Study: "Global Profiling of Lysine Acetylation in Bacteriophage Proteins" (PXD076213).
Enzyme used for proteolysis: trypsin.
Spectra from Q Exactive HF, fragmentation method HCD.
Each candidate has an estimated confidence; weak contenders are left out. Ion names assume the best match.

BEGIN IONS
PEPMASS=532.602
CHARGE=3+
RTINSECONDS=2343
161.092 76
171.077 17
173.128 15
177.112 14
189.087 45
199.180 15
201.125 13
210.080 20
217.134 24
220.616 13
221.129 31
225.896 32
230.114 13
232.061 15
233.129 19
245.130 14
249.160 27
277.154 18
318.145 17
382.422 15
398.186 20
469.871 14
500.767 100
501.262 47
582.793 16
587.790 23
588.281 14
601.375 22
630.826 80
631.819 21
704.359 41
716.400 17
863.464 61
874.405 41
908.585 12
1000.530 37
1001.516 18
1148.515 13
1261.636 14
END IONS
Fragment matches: 601.375 = y5; 716.400 = y6 +D; 863.464 = y7 +F; 1000.530 = y8 +H; 500.767 = y8++; 630.826 = y10++ +PY; 704.359 = y11++ +F; 189.087 = b2 +ST; 171.077 = b2-H2O; 318.145 = b3-H2O; 161.092 = a2; 217.134 = internal-FP-CO; 245.130 = internal-FP; 398.186 = internal-PYH
Assignment: STFPYHFDLNNLK [99%]
PTMs: none
Molecular formula: C75H106N18O21
Monoisotopic mass: 1594.7780 Da
Bond coverage: 6 of 12
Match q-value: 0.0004
Observed mass: 1594.784 Da